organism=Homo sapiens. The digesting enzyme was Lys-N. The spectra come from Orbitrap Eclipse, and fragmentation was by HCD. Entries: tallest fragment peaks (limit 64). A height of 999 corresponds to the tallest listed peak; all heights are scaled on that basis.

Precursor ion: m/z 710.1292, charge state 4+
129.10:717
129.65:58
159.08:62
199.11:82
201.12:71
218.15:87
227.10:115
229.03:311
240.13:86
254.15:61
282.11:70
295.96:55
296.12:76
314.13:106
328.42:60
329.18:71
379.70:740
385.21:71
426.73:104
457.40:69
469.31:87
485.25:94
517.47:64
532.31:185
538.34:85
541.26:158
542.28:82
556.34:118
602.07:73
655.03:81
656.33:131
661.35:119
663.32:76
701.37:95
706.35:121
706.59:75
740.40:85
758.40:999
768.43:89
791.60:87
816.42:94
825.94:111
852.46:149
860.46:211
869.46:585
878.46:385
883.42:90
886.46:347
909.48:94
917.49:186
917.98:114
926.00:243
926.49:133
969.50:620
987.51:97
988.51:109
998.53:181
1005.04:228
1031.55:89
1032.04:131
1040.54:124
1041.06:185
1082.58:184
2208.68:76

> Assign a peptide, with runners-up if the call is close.
KVQISPDSGGLPERSVSLTGAPESVQKA (confidence 0.99)

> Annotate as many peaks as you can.
218.15 (y2), 532.31 (y5), 661.35 (y6), 758.40 (y7), 379.70 (y7(2+)), 886.46 (y9), 987.51 (y10), 878.46 (y17(2+)), 469.31 (b4), 556.34 (b5), 768.43 (b7), 969.50 (b10), 485.25 (b10(2+)), 1082.58 (b11), 825.94 (b16(2+)), 869.46 (b17(2+)), 926.00 (b18(2+)), 1005.04 (b20(2+)), 1040.54 (b21(2+)), 201.12 (y2-NH3), 329.18 (y3-NH3), 740.40 (y7-H2O), 542.28 (y11-NH3(2+)), 926.49 (y18-NH3(2+)), 538.34 (b5-H2O), 860.46 (b17-H2O(2+)), 917.49 (b18-NH3(2+)), 1031.55 (b21-H2O(2+)), 1032.04 (b21-NH3(2+)), 159.08 (internal TG), 199.11 (internal PE-CO), 227.10 (internal PE), 296.12 (internal PES-H2O), 314.13 (internal PES), 541.26 (internal PESVQ), 656.33 (internal PERSVS), 988.51 (y10+i)